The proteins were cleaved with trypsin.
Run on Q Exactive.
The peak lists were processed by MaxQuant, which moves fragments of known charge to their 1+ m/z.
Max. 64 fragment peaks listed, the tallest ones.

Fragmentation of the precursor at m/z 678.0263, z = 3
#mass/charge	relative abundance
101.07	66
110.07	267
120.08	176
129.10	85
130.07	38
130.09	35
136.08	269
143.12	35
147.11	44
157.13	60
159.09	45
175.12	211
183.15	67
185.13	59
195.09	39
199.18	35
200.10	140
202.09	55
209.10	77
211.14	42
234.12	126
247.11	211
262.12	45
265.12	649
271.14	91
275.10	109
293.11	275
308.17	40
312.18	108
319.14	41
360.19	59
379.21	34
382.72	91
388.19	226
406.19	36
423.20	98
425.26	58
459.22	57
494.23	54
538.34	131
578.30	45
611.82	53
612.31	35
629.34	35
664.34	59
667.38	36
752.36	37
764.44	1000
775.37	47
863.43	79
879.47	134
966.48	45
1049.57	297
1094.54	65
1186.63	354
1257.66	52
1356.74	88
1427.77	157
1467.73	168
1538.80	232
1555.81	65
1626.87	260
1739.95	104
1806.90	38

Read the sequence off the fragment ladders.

Precursor neutral mass is 2031.057 Da (m/z 678.0263, charge state 3+).

Here is the y series, read from the C-terminus and starting from water plus a proton (19.018):
y1 175.12: +156.10 = R
y2 312.18: +137.06 = H
y3 425.26: +113.08 = L/I
y4 538.34: +113.08 = L/I
y5 667.38: +129.04 = E
y6 764.44: +97.06 = P
y7 879.47: +115.03 = D
y9 1049.57: +170.10 = a gap, perhaps A + V, or G + L/I
y10 1186.63: +137.06 = H
y11 1257.66: +71.03 = A
y12 1356.74: +99.08 = V
y13 1427.77: +71.03 = A
y15 1626.87: +199.10 = a gap, perhaps A + Q
y16 1739.95: +113.08 = L/I
MH+ - last y ion: 292.11 = a gap, perhaps E + Y

With a proton (1.007) as the starting point, the b ladder from the N-terminus reads:
b2 293.11: +292.10 = a gap, perhaps E + Y
b3 406.19: +113.08 = L/I

That gives <292.10>L<199.10>AVAH<170.10>DPELLHR; these steps do not settle the rest. L = Leu or Ile.

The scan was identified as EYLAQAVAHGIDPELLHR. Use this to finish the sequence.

292.10: EY, 292.106 by calculation
199.10: AQ, 199.096 by calculation
170.10: GI, 170.106 by calculation
The peptide's calculated mass is 2031.054 Da.

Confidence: 99%
Assigned peaks: 764.44 y6+, 265.12 a2+, 1186.63 y10+, 1049.57 y9+, 293.11 b2+, 136.08 imm. Y, 110.07 imm. H, 1626.87 y15+, 1538.80 y14-NH3+, 388.19 b3-H2O+, 175.12 y1+, 1427.77 y13+, 200.10 internal AQ, 879.47 y7+, 538.34 y4+, 275.10 b2-H2O+, 312.18 y2+, 1739.95 y16+, 423.20 internal HGID, 271.14 internal AQA, 382.72 y6++, 1356.74 y12+, 209.10 internal AH, 101.07 imm. Q, 157.13 internal LA-CO, 185.13 internal LA, 425.26 y3+, 459.22 b4-H2O+, 1257.66 y11+, 308.17 internal VAH, 195.09 internal HG, 667.38 y5+, 406.19 b3+, 379.21 internal AVAH